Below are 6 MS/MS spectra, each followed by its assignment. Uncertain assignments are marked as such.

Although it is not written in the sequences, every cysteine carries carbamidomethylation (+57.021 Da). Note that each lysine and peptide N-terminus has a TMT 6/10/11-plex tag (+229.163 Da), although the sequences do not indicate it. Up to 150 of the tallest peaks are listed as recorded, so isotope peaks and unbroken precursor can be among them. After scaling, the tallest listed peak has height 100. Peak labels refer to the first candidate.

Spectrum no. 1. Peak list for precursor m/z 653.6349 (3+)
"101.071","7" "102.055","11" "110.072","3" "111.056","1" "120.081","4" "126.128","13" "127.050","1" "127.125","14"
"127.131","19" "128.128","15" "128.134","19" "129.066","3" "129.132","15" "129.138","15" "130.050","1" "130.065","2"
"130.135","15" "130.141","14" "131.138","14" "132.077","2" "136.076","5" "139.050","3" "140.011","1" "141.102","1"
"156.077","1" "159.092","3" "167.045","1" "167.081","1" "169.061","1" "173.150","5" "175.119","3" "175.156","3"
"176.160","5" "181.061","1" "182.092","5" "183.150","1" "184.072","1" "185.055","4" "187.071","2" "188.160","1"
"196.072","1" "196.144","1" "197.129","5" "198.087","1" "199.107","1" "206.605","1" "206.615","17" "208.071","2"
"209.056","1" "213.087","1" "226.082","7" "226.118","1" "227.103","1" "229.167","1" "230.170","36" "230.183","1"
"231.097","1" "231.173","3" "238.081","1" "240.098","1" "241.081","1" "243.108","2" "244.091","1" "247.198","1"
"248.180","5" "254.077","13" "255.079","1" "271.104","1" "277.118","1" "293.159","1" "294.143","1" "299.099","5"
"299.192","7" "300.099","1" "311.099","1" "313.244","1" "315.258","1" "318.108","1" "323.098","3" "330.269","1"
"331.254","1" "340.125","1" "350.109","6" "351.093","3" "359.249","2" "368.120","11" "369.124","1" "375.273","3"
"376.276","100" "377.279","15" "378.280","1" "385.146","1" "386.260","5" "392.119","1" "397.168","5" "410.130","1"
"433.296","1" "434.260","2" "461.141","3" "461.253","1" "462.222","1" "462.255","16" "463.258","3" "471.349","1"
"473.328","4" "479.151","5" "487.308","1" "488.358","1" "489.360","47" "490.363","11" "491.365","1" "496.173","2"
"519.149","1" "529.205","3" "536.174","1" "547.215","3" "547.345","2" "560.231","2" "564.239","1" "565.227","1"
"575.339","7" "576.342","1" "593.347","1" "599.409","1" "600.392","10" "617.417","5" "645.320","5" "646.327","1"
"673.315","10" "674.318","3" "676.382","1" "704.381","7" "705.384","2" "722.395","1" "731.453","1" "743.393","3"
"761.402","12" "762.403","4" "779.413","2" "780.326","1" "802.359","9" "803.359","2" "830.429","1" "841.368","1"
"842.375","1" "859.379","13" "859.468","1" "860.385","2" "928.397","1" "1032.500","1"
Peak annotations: 101.071 imm. Q | 102.055 imm. E | 126.128 reporter | 127.125 reporter | 127.131 reporter | 128.128 reporter | 128.134 reporter | 129.132 reporter | 129.138 reporter | 130.135 reporter | 130.141 reporter | 131.138 reporter | 136.076 imm. Y | 169.061 int(EG-H2O) | 187.071 int(EG) | 230.170 tag ion | 231.173 tag ion isotope | 243.108 int(NQ) | 359.249 y1-NH3 | 376.276 y1 | 377.279 y1 isotope | 378.280 y1 2nd isotope | 397.168 b1 | 462.255 b2-H3PO4 | 463.258 b2-H3PO4 isotope | 471.349 y2-H2O | 489.360 y2 | 490.363 y2 isotope | 491.365 y2 2nd isotope | 560.231 b2 | 575.339 b3-H3PO4 | 576.342 b3-H3PO4 isotope | 599.409 y3-H2O | 600.392 y3-NH3 | 617.417 y3 | 645.320 a3 | 646.327 a3 isotope | 673.315 b3 | 674.318 b3 isotope | 704.381 b4-H3PO4 | 705.384 b4-H3PO4 isotope | 761.402 b5-H3PO4 | 762.403 b5-H3PO4 isotope | 802.359 b4 | 803.359 b4 isotope | 841.368 b5-H2O | 842.375 b5-H2O isotope | 859.379 b5 | 860.385 b5 isotope | 928.397 b6-H2O
Proposed sequence: S[Phospho]YLEGSS[Phospho]DNQLK (moderate, 70%); else S[Phospho]YLEGS[Phospho]SDNQLK (very weak, 30%)
The peaks do not settle the modification site.

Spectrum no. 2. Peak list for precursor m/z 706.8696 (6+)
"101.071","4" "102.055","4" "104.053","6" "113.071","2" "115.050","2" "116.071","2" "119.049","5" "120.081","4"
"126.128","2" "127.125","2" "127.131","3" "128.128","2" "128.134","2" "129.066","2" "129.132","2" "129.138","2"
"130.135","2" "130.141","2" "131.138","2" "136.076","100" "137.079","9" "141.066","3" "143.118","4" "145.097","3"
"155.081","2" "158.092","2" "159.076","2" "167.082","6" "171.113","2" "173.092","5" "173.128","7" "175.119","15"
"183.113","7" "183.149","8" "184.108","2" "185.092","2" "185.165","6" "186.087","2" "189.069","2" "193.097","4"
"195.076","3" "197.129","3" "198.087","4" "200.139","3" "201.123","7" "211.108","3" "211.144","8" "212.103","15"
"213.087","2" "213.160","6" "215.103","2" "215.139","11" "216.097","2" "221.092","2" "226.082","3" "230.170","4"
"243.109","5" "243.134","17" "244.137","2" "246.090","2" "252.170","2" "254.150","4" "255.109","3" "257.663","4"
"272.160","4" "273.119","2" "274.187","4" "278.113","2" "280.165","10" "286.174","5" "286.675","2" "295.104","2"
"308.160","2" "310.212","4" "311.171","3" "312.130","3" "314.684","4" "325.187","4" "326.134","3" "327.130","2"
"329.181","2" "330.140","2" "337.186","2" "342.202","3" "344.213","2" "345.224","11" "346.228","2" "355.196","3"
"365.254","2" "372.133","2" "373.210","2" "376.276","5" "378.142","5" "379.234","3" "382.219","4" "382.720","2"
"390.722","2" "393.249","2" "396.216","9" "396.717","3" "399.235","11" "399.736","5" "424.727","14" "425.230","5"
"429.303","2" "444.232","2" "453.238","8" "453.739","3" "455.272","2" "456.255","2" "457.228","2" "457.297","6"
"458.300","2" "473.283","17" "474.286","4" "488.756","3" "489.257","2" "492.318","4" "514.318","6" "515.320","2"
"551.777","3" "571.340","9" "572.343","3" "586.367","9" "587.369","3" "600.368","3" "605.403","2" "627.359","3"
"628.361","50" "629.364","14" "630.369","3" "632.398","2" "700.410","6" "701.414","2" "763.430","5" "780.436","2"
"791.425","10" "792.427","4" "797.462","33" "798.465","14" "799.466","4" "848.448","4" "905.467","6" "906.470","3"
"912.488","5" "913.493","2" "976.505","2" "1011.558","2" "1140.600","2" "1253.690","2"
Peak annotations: no assignments
Proposed sequence: unknown

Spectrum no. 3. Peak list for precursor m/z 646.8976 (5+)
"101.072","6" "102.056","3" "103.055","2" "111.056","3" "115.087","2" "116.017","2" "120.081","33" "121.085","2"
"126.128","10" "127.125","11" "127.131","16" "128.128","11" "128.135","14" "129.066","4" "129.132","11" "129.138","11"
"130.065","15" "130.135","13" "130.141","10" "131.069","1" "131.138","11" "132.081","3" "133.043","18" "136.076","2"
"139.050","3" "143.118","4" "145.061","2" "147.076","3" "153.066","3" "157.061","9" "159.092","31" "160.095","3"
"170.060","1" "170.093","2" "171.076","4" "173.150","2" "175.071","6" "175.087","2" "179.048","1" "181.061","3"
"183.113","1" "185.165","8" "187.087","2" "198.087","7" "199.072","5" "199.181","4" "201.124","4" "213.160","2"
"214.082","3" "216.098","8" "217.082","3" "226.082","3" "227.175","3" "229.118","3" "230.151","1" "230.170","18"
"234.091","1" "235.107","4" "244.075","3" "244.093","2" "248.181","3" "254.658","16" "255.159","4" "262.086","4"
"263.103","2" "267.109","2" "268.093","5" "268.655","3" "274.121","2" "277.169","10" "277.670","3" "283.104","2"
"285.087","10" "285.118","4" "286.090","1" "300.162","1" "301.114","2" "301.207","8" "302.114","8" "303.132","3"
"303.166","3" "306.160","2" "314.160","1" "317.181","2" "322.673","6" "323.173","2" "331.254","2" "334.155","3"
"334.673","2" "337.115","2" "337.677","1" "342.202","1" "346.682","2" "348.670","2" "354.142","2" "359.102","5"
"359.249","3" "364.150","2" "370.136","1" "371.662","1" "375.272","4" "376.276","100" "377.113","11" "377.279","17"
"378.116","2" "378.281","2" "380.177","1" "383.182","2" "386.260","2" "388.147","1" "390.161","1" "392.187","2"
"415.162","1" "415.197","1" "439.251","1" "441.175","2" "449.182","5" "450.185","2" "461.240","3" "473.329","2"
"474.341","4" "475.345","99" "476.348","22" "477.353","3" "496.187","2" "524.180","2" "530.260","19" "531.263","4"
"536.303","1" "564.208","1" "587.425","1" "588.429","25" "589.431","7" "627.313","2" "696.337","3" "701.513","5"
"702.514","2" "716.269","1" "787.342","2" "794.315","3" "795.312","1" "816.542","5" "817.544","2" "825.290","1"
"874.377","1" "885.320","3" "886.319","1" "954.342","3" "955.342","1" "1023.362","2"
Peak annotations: no assignments
Proposed sequence: no confident match

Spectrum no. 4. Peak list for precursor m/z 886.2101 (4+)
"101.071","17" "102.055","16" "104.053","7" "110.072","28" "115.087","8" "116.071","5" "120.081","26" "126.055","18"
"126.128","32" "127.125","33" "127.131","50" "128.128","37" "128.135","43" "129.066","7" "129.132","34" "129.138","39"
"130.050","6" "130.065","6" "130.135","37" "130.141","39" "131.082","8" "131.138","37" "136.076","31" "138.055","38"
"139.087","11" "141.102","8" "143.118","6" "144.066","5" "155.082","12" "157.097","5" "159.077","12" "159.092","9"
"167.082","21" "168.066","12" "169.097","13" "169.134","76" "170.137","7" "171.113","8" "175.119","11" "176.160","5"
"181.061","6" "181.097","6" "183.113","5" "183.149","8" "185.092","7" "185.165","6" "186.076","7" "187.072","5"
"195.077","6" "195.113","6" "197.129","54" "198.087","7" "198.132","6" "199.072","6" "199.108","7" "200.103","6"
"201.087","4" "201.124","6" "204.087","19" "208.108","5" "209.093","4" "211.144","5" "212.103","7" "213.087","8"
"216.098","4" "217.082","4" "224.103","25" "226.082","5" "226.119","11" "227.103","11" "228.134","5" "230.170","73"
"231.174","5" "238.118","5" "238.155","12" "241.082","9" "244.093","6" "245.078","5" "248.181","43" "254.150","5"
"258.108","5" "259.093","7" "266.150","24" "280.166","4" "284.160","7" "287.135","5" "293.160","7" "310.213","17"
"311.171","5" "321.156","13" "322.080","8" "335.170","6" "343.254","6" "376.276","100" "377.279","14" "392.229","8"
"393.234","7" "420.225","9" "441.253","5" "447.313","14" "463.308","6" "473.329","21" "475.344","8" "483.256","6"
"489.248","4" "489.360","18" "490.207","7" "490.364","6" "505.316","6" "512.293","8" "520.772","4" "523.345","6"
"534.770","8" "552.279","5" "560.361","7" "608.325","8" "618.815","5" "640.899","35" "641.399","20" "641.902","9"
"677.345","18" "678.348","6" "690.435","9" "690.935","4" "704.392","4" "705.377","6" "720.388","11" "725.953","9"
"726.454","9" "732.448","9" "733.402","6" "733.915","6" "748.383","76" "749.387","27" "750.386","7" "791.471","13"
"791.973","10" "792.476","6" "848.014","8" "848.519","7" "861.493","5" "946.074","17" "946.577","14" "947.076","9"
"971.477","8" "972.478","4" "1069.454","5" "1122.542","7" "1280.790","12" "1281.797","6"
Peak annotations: no assignments
Proposed sequence: unassigned

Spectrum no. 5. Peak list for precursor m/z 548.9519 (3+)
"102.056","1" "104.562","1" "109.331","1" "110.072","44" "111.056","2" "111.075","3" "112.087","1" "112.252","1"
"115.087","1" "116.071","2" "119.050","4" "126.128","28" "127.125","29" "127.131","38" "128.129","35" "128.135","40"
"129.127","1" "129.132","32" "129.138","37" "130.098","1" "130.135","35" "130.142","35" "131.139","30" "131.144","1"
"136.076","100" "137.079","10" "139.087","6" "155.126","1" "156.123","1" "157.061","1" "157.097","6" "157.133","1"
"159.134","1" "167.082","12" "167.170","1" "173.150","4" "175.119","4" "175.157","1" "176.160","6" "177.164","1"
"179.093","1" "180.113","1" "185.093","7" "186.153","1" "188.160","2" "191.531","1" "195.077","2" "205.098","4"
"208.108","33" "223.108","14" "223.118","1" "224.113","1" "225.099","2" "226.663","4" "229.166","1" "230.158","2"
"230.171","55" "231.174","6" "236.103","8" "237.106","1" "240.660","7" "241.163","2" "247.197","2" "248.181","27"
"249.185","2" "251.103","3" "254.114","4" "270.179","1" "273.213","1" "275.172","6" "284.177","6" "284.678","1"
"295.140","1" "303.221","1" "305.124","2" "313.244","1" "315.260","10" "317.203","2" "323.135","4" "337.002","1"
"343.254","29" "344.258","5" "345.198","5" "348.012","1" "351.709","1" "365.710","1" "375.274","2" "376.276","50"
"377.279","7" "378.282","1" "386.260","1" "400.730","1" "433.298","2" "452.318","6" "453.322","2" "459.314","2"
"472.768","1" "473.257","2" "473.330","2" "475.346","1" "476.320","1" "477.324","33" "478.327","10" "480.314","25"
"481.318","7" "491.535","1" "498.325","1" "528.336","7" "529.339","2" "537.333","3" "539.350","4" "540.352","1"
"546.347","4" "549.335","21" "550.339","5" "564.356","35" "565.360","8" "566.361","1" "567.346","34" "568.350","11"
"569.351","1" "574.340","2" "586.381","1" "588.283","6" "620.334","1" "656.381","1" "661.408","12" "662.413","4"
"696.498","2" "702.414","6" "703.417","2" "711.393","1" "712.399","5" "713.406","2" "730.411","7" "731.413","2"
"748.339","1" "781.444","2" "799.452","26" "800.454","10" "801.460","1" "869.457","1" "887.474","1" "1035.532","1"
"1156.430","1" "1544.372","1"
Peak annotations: 110.072 imm. H | 111.075 imm. H isotope | 126.128 reporter | 127.125 reporter | 127.131 reporter | 128.129 reporter | 128.135 reporter | 129.127 reporter | 129.132 reporter | 129.138 reporter | 130.135 reporter | 130.142 reporter | 131.139 reporter | 131.144 reporter | 136.076 imm. Y | 137.079 imm. Y isotope | 157.097 int(PS-CO) | 167.082 int(PS-H2O) | 185.093 int(PS) | 223.108 int(SY-CO) | 224.113 int(SY-CO) isotope | 225.099 int(HS) | 230.158 y2-H2O 2+ | 230.171 tag ion | 231.174 tag ion isotope | 240.660 b2 2+ | 241.163 b2 2+ isotope | 251.103 int(SY) | 275.172 b3-H2O 2+ | 284.177 b3 2+ | 284.678 b3 2+ isotope | 315.260 a1 | 343.254 b1 | 344.258 b1 isotope | 365.710 b4 2+ | 376.276 y1 | 377.279 y1 isotope | 378.282 y1 2nd isotope | 452.318 a2 | 453.322 a2 isotope | 459.314 y2-H2O | 477.324 y2 | 478.327 y2 isotope | 480.314 b2 | 481.318 b2 isotope | 539.350 a3 | 540.352 a3 isotope | 546.347 y3-H2O | 564.356 y3 | 565.360 y3 isotope | 566.361 y3 2nd isotope | 567.346 b3 | 568.350 b3 isotope | 569.351 b3 2nd isotope | 661.408 y4 | 662.413 y4 isotope | 702.414 a4 | 703.417 a4 isotope | 712.399 b4-H2O | 713.406 b4-H2O isotope | 730.411 b4 | 731.413 b4 isotope
Proposed sequence: LHSYSS[Phospho]PSTK (weak, 55%); else LHSYS[Phospho]SPSTK (weak, 40%)
The peaks do not settle the modification site.

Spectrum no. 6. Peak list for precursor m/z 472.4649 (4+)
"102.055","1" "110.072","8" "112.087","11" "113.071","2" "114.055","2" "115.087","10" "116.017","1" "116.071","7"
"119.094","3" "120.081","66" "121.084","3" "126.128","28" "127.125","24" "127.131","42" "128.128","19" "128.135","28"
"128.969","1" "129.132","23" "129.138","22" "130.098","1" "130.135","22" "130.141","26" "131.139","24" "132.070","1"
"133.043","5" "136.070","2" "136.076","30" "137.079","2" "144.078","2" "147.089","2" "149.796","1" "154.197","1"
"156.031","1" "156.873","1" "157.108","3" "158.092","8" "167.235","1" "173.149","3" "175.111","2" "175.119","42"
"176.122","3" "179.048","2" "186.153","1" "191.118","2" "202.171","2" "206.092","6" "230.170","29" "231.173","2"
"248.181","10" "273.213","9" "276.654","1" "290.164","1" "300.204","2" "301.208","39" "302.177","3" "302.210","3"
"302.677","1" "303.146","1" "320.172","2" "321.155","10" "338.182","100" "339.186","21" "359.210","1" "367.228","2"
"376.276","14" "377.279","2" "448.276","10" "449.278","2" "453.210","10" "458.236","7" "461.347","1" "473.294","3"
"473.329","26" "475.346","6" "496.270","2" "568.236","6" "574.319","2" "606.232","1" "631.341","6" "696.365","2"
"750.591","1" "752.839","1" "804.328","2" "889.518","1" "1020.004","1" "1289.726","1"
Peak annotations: 112.087 imm. R-NH3 | 120.081 imm. F | 121.084 imm. F isotope | 126.128 reporter | 127.125 reporter | 127.131 reporter | 128.128 reporter | 128.135 reporter | 129.132 reporter | 129.138 reporter | 130.135 reporter | 130.141 reporter | 131.139 reporter | 136.076 imm. Y | 137.079 imm. Y isotope | 157.108 y1-H2O | 158.092 y1-NH3 | 175.119 y1 | 176.122 y1 isotope | 230.170 tag ion | 231.173 tag ion isotope | 273.213 a1 | 301.208 b1 | 302.210 b1 isotope | 320.172 y2-H2O | 321.155 y2-NH3 | 338.182 y2 | 339.186 y2 isotope | 448.276 b2 | 449.278 b2 isotope | 453.210 y3 | 568.236 y4 | 574.319 b4-H3PO4 | 631.341 b5-H3PO4
Proposed sequence: AFGS[Phospho]GYRRDDDYR (strong, 95%)
Monoisotopic mass: 1885.8311 Da | Share of listed intensity explained: 80%

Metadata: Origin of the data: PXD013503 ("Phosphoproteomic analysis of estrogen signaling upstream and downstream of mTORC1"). The sample was taken from Homo sapiens. Instrument used: Q Exactive.